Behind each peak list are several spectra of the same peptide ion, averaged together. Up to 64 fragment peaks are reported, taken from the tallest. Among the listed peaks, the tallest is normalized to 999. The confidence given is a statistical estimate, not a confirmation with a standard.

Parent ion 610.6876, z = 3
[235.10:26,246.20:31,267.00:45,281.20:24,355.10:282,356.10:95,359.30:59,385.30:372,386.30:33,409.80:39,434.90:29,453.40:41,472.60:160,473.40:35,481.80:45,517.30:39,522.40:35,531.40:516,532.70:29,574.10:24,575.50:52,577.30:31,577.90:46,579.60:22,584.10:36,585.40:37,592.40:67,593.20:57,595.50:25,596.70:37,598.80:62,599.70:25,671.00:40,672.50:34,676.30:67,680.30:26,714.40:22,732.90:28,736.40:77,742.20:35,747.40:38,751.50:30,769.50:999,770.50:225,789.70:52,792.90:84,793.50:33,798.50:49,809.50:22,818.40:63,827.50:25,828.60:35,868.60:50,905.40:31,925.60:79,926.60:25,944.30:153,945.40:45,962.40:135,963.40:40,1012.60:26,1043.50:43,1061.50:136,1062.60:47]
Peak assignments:
246.20,y(2)
359.30,y(3)
585.40,y(5)
672.50,y(6)
769.50,y(7)
385.30,y(7)^2
868.60,y(8)
925.60,y(9)
1012.60,y(10)
577.90,y(12)^2
798.50,y(17)^2
235.10,b(2)
577.30,b(6)
676.30,b(7)
747.40,b(8)
818.40,b(9)
905.40,b(10)
962.40,b(11)
1061.50,b(12)
531.40,b(12)^2
792.90,b(17)^2
751.50,y(7)-H2O
472.60,y(4) or b(11)-H2O^2
770.50,y(7)+i
926.60,y(9)+i
963.40,b(11)+i
1062.60,b(12)+i
Call: YAIASAVAASGVPSLLLAR 99%
Mods: none | Calculated monoisotopic mass: 1829.0411 Da | Intensity explained: 65% | Protein match: Large ribosomal subunit protein uL4B (rpl401, Q9P784) | Stretches of unproven order: Y1-A2, I3-A6, A18-R19

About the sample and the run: Sample from Schizosaccharomyces pombe. Which fragmentation method? CID. The fragment scans are low resolution (about ±0.5 m/z).